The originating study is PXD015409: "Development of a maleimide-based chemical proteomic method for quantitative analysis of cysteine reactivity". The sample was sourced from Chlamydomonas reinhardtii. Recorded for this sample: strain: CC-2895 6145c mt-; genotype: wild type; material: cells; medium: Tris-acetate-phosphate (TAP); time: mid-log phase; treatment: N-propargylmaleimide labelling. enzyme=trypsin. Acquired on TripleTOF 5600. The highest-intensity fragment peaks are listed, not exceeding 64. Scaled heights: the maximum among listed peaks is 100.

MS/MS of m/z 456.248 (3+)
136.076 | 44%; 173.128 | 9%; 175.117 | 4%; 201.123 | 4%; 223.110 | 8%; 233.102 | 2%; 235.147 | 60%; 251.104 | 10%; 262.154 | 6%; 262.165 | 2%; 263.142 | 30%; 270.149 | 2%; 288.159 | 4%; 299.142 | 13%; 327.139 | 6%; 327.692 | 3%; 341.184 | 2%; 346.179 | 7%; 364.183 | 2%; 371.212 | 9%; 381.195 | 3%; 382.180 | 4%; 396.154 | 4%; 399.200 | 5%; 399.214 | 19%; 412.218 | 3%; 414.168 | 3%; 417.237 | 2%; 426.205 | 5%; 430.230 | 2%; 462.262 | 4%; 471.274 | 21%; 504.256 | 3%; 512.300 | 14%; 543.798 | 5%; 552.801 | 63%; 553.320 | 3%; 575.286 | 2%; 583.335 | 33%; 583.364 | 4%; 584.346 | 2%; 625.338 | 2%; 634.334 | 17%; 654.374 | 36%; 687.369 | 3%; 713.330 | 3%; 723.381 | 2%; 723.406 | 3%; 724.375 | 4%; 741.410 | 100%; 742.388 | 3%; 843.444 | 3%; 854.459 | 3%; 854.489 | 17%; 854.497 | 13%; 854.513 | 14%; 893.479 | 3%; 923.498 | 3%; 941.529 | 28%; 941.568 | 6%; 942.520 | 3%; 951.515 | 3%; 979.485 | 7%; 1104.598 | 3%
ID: VYYSISAAIHSR
Confidence in the match: 99%
Other candidates: -
Theoretical neutral mass: 1365.7041 Da
Intensity explained: 77%
Bond coverage: 10 of 11
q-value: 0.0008
From protein: 40S ribosomal protein S26 (CHLRE_16g682300v5, A0A2K3CV04)
Taxon: Chlamydomonas reinhardtii
Measured neutral mass: 1365.722 Da
Identified fragments:
136.076 | 44% immonium Y; 173.128 | 9% unknown; 175.117 | 4% unknown; 201.123 | 4% unknown; 223.110 | 8% int YS-CO; 233.102 | 2% unknown; 235.147 | 60% a2; 251.104 | 10% int YS; 262.154 | 6% y2; 262.165 | 2% unknown; 263.142 | 30% b2; 270.149 | 2% int SIS-H2O; 288.159 | 4% int SIS; 299.142 | 13% int YY-CO; 327.139 | 6% int YY; 327.692 | 3% y6++; 341.184 | 2% unknown; 346.179 | 7% unknown; 364.183 | 2% unknown; 371.212 | 9% y7++; 381.195 | 3% unknown; 382.180 | 4% unknown; 396.154 | 4% unknown; 399.200 | 5% unknown; 399.214 | 19% y3; 412.218 | 3% unknown; 414.168 | 3% int YYS; 417.237 | 2% unknown; 426.205 | 5% b3; 430.230 | 2% unknown; 462.262 | 4% y9-H2O++; 471.274 | 21% unknown; 504.256 | 3% unknown; 512.300 | 14% y4; 543.798 | 5% y10-H2O++; 552.801 | 63% y10++; 553.320 | 3% unknown; 575.286 | 2% unknown; 583.335 | 33% y5; 583.364 | 4% unknown; 584.346 | 2% unknown; 625.338 | 2% unknown; 634.334 | 17% y11++; 654.374 | 36% y6; 687.369 | 3% unknown; 713.330 | 3% unknown; 723.381 | 2% unknown; 723.406 | 3% y7-H2O; 724.375 | 4% y7-NH3; 741.410 | 100% y7; 742.388 | 3% unknown; 843.444 | 3% unknown; 854.459 | 3% unknown; 854.489 | 17% y8; 854.497 | 13% unknown; 854.513 | 14% unknown; 893.479 | 3% unknown; 923.498 | 3% unknown; 941.529 | 28% y9; 941.568 | 6% unknown; 942.520 | 3% unknown; 951.515 | 3% unknown; 979.485 | 7% unknown; 1104.598 | 3% y10